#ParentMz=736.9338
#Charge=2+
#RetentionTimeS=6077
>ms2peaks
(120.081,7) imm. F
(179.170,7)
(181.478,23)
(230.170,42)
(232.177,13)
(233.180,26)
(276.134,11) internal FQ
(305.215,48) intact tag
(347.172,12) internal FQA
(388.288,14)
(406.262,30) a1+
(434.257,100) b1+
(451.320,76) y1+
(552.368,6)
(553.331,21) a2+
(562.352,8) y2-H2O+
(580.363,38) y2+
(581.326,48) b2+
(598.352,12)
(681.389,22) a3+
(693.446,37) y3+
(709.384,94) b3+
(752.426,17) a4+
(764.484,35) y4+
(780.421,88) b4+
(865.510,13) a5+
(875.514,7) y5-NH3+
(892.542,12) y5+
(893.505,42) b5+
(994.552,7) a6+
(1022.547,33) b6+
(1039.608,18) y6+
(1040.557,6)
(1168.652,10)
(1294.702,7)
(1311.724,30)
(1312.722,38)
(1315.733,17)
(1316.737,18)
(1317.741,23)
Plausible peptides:
#1 [TMTpro]-EFQALEK[TMTpro] [near certain]
PTMs: a TMTpro tag on the N-terminus and a TMTpro tag on K7
Molecular formula: C55[13C]14H111N11[15N]4O19
Mass error: -0.1 ppm
Bonds covered: 6 of 6
Precursor neutral mass: 1471.853 Da
Residues the ladder does not order: none

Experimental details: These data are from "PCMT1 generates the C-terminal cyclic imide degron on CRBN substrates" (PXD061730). Organisms in this study: Homo sapiens and Mus musculus. Experimental condition: run type: fraction series; material: hippocampus; tmt channels: wild type and Crbn knockout mice (4 each); fraction: 4. The digestion used trypsin. Spectra from Orbitrap Eclipse, fragmentation method HCD.